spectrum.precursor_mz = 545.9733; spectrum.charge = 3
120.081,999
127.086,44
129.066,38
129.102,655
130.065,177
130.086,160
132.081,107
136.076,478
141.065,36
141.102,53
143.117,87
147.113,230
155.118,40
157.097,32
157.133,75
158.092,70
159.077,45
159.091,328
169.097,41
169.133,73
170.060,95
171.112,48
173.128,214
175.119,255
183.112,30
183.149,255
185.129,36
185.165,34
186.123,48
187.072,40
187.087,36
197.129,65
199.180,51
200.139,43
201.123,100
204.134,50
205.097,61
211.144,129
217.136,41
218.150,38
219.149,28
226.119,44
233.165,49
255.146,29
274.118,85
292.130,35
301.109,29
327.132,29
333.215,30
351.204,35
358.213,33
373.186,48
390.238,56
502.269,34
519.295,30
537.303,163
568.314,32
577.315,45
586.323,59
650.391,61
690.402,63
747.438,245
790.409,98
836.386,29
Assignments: {"y1": 147.11, "y3": 333.22, "y4": 390.24, "y5": 537.30, "y6": 650.39, "y7": 747.44, "b2": 200.14, "b6": 586.32, "b8": 790.41, "y1-H2O": 129.10, "y1-NH3": 130.09, "y5-H2O": 519.30, "b2-NH3": 183.11, "b3-H2O^2+": 120.08, "b6-H2O": 568.31, "internal FGS-H2O": 274.12, "internal FGS": 292.13, "internal PIF": 358.21, "internal PIFGS": 502.27}
Possible identities:
1. KAGESIFGVPIFGSVK	very high
Modified residues: none; Elemental formula: C77H122N18O21; Calculated monoisotopic mass: 1634.9032 Da; Error: -3.1 ppm; Share of listed intensity explained: 45%; Neutral mass: 1634.898 Da

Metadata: An enrichment culture of polyphosphate accumulating organisms (dominated by Ca. Accumulibacter and Dechloromonas) was grown in an anaerobic-aerobic sequencing batch reactor simulating enhanced biological phosphate removal. The carbon source was switched to uniformly 13C-labelled acetate for 32 cycles (8 days), and biomass was sampled at the end of aerobic phases to follow 13C incorporation into extracellular polymeric substance proteins and estimate protein turnover. Recorded for this sample: organism: polyphosphate accumulating organism enrichment (Ca. Accumulibacter, Dechloromonas); material: extracellular polymeric substances of enrichment biomass; treatment: 13C-acetate labelling; medium: mineral medium with acetate and yeast extract; setting: anaerobic-aerobic sequencing batch reactor, end of aerobic phase; extract: alkaline EPS extraction (0.1 M NaOH, 80 °C). Digestion of the proteins employed trypsin. Precursors were fragmented using HCD; instrument: Q Exactive.